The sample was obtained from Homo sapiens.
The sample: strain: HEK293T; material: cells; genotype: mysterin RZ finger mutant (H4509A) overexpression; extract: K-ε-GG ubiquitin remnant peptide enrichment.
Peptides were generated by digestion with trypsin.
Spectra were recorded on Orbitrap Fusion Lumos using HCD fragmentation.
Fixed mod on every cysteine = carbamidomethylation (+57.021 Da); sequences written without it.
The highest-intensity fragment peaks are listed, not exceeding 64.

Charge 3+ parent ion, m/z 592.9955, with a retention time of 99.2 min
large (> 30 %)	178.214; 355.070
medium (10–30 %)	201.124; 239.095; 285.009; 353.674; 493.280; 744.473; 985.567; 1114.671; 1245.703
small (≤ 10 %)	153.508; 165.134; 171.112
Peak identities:
b2+: 201.124
y5+: 744.473
y8+: 1114.671
y9+: 1245.703
Candidate: LSMSLMEQLLK(+114.04)TLR
Certainty: 0.90
Modifications: a diglycine remnant of ubiquitin on K11; Formula: C76H137N21O23S2; Calculated monoisotopic mass: 1775.9638 Da; Bonds covered: 4 of 13; Organism: Homo sapiens; Measured neutral mass: 1775.965 Da